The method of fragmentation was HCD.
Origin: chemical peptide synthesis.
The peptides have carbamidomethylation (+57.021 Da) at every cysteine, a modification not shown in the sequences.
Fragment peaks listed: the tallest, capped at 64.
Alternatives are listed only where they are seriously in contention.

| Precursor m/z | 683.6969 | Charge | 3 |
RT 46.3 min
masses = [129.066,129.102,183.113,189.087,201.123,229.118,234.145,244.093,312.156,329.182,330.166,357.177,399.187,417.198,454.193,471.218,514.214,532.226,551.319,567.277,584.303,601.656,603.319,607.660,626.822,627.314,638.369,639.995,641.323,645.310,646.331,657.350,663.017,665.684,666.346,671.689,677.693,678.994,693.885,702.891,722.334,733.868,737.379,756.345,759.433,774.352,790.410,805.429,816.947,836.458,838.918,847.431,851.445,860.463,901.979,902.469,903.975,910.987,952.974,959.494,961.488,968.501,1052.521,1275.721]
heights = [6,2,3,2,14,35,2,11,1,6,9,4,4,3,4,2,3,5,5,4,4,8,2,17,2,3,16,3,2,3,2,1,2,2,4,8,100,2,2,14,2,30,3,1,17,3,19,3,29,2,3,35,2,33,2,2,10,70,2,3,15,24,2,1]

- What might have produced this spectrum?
  1. LDTSDLEPTLKVADFGLSK (prob. 99%)

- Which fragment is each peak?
  234.145 is y2, 551.319 is y5, 666.346 is y6, 737.379 is y7, 836.458 is y8, 1275.721 is y12, 638.369 is y12++, 702.891 is y13++, 759.433 is y14++, 816.947 is y15++, 860.463 is y16++, 910.987 is y17++, 607.660 is y17+++, 968.501 is y18++, 229.118 is b2, 330.166 is b3, 417.198 is b4, 532.226 is b5, 645.310 is b6, 774.352 is b7, 129.102 is y1-H2O, 693.885 is y13-H2O++, 901.979 is y17-H2O++, 902.469 is y17-NH3++, 959.494 is y18-H2O++, 312.156 is b3-H2O, 399.187 is b4-H2O, 514.214 is b5-H2O, 756.345 is b7-H2O, 201.123 is a2, 677.693 is prec-H2O+++, 189.087 is internal TS